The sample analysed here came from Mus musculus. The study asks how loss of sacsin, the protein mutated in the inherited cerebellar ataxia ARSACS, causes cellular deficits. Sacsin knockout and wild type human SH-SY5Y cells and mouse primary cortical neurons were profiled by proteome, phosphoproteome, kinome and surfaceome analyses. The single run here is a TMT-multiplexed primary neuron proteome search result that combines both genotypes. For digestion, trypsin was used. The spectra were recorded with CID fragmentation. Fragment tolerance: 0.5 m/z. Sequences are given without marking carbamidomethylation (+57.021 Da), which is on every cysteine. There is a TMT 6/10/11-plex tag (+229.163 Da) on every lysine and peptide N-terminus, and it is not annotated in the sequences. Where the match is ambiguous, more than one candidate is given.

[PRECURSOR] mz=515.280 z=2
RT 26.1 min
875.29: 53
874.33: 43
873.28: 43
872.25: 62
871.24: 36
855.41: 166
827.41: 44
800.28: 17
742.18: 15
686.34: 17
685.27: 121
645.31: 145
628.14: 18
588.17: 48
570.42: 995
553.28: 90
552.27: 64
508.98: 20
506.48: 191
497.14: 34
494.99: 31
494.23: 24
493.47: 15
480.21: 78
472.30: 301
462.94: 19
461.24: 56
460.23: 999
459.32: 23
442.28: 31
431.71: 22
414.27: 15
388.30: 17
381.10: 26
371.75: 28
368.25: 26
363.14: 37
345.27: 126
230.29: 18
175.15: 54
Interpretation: DDQGPIR
Probability: 99%
Modified residues: only the fixed ones; Elemental formula: C40[13C]4H73N12[15N]O15; Monoisotopic mass: 1028.5454 Da; Share of listed intensity explained: 74%; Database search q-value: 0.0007; Taxon: Mus musculus
Annotated peaks: y1 +R 175.15, y5 570.42, y6 +D 685.27, b1 +D 345.27, b2 +D 460.23, b3 +Q 588.17, b4 +G 645.31, b6 +PI 855.41, y3-NH3 368.25, y5-NH3 553.28, a6 827.41, p-H2O²⁺ 506.48, b2+i 461.24, y6+i 686.34